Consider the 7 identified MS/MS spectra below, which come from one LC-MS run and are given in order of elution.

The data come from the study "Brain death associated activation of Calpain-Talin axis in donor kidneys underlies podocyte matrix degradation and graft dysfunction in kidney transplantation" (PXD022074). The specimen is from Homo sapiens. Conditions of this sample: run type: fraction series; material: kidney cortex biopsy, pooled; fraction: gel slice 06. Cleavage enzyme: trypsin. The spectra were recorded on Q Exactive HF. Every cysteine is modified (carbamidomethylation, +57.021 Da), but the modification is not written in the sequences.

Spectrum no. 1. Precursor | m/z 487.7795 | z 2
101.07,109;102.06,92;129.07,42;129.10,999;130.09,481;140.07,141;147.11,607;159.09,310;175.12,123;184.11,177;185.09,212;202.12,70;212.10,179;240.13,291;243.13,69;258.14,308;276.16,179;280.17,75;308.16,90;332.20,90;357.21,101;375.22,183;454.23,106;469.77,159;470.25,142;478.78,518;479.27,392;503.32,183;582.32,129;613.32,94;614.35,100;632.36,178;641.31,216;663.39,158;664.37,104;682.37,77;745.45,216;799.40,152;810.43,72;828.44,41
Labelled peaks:
* 129.10 = y1-H2O
* 147.11 = y1
* 478.78 = precursor-H2O 2+
* 130.09 = y1-NH3
* 479.27 = precursor-NH3 2+
* 258.14 = y2-H2O
* 745.45 = y6
* 503.32 = y4
* 375.22 = y3
* 212.10 = b2-H2O
* 276.16 = y2
* 632.36 = y5
* 582.32 = b5-H2O
* 101.07 = a1
* 454.23 = b4-H2O
* 357.21 = y3-H2O
* 614.35 = y5-H2O
* 102.06 = imm. E
* 682.37 = b6-NH3
* 810.43 = b7-H2O
* 202.12 = a2
* 243.13 = internal-LE
* 828.44 = b7
Assignment: QTLEKVEK (99%)
Modified residues: none; Elemental formula: C42H75N11O15; Theoretical neutral mass: 973.5444 Da; Mass error: +0.0 ppm; Explained intensity: 68%; Order not shown by the fragments: Q1-T2

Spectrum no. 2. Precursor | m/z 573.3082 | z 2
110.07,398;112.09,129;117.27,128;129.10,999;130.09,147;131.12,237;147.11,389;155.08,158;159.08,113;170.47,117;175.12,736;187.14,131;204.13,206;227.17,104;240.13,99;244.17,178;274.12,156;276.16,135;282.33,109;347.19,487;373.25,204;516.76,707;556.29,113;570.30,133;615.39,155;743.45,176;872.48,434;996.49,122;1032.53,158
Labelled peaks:
* 175.12 = y1
* 516.76 = y8 2+
* 872.48 = y7
* 373.25 = y3
* 743.45 = y6
* 1032.53 = y8
* 274.12 = b2
* 615.39 = y5
* 112.09 = imm. R-NH3
Assignment: LCEQNKVVR (99%)
Modified residues: only the fixed ones; Elemental formula: C47H84N16O15S; Theoretical neutral mass: 1144.6023 Da; Mass error: -0.4 ppm; Explained intensity: 39%; Order not shown by the fragments: N5-K6

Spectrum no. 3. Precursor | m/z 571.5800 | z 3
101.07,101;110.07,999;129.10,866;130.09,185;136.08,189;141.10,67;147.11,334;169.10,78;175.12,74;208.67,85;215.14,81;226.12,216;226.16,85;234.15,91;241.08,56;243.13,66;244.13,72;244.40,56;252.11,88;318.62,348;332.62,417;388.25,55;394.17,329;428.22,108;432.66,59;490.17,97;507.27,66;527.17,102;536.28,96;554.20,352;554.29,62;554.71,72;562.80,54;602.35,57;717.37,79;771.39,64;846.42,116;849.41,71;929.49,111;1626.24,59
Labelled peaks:
* 110.07 = imm. H
* 129.10 = y1-H2O
* 332.62 = b5 2+
* 554.20 = b10 2+
* 147.11 = y1
* 394.17 = y3
* 130.09 = y1-NH3
* 527.17 = b4
* 490.17 = b8 2+
* 234.15 = y2
* 252.11 = b2
* 717.37 = y7-NH3
* 849.41 = y8
* 507.27 = y4
* 432.66 = b7 2+
Assignment: HNCDHAEDAGVICSK (90%)
Modified residues: only the fixed ones; Elemental formula: C67H105N23O26S2; Theoretical neutral mass: 1711.7043 Da; Mass error: +8.1 ppm; Explained intensity: 63%; Order not shown by the fragments: H1-N2, C3-D4, A6-E7, A9-G10

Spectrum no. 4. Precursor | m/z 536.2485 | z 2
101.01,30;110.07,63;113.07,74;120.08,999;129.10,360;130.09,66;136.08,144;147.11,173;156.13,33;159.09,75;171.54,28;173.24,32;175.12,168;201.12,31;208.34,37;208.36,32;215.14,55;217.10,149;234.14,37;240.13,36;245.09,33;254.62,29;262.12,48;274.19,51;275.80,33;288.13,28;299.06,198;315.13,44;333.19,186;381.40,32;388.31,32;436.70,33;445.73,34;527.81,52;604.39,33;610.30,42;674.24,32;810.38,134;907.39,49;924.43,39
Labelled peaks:
* 120.08 = imm. F
* 129.10 = y1-H2O
* 333.19 = y2
* 147.11 = y1
* 136.08 = imm. Y
* 810.38 = y6
* 159.09 = imm. W
* 130.09 = y1-NH3
* 262.12 = b2
* 315.13 = internal-NAE
* 610.30 = y4
* 924.43 = y7
* 245.09 = b2-NH3
Assignment: FNAENYWK (99%)
Modified residues: none; Elemental formula: C51H66N12O14; Theoretical neutral mass: 1070.4821 Da; Mass error: +0.3 ppm; Explained intensity: 62%; Order not shown by the fragments: A3-E4, N5-Y6

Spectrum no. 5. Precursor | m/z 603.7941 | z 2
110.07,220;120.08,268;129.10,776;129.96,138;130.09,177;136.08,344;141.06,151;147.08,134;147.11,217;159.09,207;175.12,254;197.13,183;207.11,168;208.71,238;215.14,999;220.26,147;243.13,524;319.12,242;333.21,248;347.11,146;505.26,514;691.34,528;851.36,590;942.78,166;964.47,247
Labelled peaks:
* 215.14 = a2
* 129.10 = y1-H2O
* 851.36 = y7
* 691.34 = y6
* 243.13 = b2
* 505.26 = y5
* 333.21 = y3
* 147.11 = y1
* 159.09 = imm. W
* 130.09 = y1-NH3
Assignment: ELICWGDSVK (99%)
Modified residues: only the fixed ones; Elemental formula: C53H83N13O17S; Theoretical neutral mass: 1205.5751 Da; Mass error: -1.2 ppm; Explained intensity: 61%; Order not shown by the fragments: E1-L2, G6-D7, S8-V9

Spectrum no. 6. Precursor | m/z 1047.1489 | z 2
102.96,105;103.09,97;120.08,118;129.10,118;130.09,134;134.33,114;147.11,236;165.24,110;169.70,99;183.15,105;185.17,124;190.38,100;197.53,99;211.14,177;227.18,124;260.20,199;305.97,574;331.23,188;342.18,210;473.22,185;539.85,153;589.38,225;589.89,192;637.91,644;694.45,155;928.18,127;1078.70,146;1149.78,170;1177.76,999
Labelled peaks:
* 1177.76 = b11
* 637.91 = b12 2+
* 147.11 = y1
* 589.38 = b11 2+
* 342.18 = internal-PIM
* 260.20 = y2
* 331.23 = y3
* 473.22 = internal-PIMM
* 211.14 = internal-PI
* 694.45 = b13 2+
* 539.85 = b10 2+
* 1078.70 = b10
* 130.09 = y1-NH3
* 227.18 = internal-II
* 185.17 = a2
* 129.10 = y1-H2O
* 183.15 = internal-PI-CO
Assignment: VLSSIRVPIIVPIMMLAIK (90%)
Modified residues: none; Elemental formula: C98H177N23O22S2; Theoretical neutral mass: 2092.2880 Da; Mass error: -2.3 ppm; Explained intensity: 68%; Order not shown by the fragments: V1-I10, M14-L16

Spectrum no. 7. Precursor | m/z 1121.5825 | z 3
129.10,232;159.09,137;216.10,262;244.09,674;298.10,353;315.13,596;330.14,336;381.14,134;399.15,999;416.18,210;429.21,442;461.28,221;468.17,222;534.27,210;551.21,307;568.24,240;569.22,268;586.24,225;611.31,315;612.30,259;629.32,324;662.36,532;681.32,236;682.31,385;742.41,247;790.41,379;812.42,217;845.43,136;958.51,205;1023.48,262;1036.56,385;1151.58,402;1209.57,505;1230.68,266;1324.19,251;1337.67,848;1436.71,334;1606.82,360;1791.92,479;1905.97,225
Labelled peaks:
* 399.15 = b4-NH3
* 1337.67 = y10
* 244.09 = b2
* 315.13 = b3
* 662.36 = y5
* 1791.92 = y15
* 429.21 = internal-TNNV
* 1151.58 = y9
* 1036.56 = y8
* 790.41 = y6
* 1606.82 = y13
* 298.10 = b3-NH3
* 330.14 = internal-TNN
* 1436.71 = y11
* 216.10 = a2
* 129.10 = y1-H2O
* 586.24 = b6-H2O
* 461.28 = y3
* 812.42 = b8-H2O
* 416.18 = b4
* 159.09 = imm. W
Assignment: QDATSTIISITNNVIGQGLVWDFVQSNWKK (90%)
Modified residues: none; Elemental formula: C151H236N40O47; Theoretical neutral mass: 3361.7307 Da; Mass error: -1.5 ppm; Explained intensity: 63%; Order not shown by the fragments: Q1-D2, S5-I15, G16-Q17, G18-L19, F23-V24, S26-N27, W28-K30